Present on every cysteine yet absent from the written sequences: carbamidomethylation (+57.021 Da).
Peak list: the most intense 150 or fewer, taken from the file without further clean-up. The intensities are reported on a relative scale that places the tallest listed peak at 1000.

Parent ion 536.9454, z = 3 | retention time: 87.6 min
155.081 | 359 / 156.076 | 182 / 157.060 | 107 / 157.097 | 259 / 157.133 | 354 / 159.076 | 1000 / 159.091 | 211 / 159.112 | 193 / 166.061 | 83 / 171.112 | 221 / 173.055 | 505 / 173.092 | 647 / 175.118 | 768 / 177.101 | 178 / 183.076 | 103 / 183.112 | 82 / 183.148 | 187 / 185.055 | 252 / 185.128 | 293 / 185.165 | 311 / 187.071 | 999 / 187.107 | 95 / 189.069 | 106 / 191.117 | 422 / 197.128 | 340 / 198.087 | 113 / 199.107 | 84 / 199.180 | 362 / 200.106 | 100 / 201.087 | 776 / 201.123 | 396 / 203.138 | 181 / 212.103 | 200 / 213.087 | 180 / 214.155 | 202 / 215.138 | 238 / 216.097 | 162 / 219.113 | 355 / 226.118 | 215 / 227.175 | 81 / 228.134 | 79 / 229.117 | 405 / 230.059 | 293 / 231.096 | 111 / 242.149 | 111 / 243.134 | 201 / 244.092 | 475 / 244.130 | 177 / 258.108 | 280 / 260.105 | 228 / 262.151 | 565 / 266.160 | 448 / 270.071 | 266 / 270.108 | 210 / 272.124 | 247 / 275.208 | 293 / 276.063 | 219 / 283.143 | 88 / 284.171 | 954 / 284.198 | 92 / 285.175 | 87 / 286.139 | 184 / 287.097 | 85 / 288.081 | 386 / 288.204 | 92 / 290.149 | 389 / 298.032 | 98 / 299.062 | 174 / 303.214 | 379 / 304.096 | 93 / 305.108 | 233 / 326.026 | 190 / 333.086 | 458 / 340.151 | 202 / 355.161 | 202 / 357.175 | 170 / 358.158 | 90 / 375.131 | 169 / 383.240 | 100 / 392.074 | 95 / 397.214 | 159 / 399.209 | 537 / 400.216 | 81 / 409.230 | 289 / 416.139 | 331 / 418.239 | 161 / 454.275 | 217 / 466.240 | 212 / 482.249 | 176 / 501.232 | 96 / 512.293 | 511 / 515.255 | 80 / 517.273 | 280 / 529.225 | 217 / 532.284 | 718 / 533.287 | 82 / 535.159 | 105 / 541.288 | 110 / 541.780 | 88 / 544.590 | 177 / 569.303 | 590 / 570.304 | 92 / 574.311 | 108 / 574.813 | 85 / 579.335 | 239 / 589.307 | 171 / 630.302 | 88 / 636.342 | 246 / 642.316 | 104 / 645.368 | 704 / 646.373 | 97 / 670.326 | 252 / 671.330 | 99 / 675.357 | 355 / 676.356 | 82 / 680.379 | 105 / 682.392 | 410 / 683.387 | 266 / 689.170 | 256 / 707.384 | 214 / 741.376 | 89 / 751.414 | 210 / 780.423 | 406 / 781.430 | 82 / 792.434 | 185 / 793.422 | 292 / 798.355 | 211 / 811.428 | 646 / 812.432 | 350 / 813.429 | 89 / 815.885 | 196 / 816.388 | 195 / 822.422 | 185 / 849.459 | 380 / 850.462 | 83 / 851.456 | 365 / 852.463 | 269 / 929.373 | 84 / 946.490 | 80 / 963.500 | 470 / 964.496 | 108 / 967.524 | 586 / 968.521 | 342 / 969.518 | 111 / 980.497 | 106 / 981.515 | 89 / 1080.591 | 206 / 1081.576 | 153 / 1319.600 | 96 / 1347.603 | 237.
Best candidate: DGDQIIGVEIDAVHK
Estimated confidence: 99%
PTMs: none
Formula: C69H113N19O25
Calculated monoisotopic mass: 1607.8155 Da
Precursor mass error: -0.7 ppm
Share of listed intensity explained: 22%
Bond coverage: 11 of 14
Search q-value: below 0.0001
From protein: Phytase-like domain-containing protein (SPO0125, Q5LWS5)
Taxon: Ruegeria pomeroyi
Precursor neutral mass: 1607.814 Da
Matched peaks: 173.055 (b_2), 266.160 (y_2-H2O), 270.071 (b_3-H2O), 284.171 (y_2), 284.198 (int. IIG), 285.175 (y_2 iso1), 286.139 (int. GVE), 288.081 (b_3), 340.151 (int. EID-H2O), 357.175 (int. DQI), 358.158 (int. EID), 383.240 (y_3), 397.214 (y_7-H2O²⁺), 416.139 (b_4), 454.275 (y_4), 501.232 (a_5), 529.225 (b_5), 569.303 (y_5), 570.304 (y_5 iso1), 682.392 (y_6), 793.422 (y_7-H2O), 811.428 (y_7), 812.432 (y_7 iso1), 813.429 (y_7 iso2), 967.524 (y_9), 968.521 (y_9 iso1), 969.518 (y_9 iso2), 1080.591 (y_10)
Further peaks fit a co-eluting peptide: CDGMALNGFLNDRK (3+, m/z 537.58): 276.063 (b_2), 303.214 (y_2), 333.086 (b_3), 418.239 (y_3), 532.284 (y_4), 535.159 (b_5), 645.368 (y_5), 792.434 (y_6), 849.459 (y_7), 963.500 (y_8)

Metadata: Species listed for the study: Alteromonas macleodii and Ruegeria pomeroyi DSS-3. Conditions of this sample: strain: DSS-3; material: cells; medium: acetate. Protein digestion was performed with trypsin. Note that the instrument was Orbitrap Fusion.